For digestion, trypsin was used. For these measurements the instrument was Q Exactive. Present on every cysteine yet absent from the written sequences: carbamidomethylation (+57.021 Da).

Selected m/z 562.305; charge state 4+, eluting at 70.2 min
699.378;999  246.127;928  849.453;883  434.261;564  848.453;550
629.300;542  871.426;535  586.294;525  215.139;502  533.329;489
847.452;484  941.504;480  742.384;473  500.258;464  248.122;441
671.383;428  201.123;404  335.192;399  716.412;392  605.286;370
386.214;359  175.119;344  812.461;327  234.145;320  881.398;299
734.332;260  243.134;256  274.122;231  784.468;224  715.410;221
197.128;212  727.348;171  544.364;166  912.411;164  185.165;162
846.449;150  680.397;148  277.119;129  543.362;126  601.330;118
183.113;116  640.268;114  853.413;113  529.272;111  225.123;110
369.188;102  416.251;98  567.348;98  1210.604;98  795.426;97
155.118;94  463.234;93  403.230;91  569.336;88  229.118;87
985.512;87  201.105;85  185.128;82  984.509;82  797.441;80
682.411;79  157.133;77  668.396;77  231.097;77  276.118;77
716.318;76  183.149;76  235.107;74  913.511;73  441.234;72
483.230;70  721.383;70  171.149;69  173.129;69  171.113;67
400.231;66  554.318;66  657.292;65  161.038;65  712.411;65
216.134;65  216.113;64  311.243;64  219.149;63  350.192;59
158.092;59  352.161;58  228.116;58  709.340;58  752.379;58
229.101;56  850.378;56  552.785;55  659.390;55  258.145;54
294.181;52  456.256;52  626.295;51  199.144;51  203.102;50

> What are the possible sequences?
{"DIKPITEIKQNGNDFVVTSK": "99%"}

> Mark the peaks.
201.123 [a2]; 216.134 [y2-18]; 229.118 [b2]; 234.145 [y2]; 335.192 [y3]; 416.251 [y4-18]; 434.261 [y4]; 533.329 [y5]; 567.348 [b5]; 668.396 [b6]; 680.397 [y6]; 795.426 [y7]; 797.441 [b7]
Likely also present: ELFESDLDR/2 at m/z 562.27, with 175.119 [y1]; 243.134 [b2]; 403.230 [y3]; 605.286 [y5]; 734.332 [y6]; 881.398 [y7]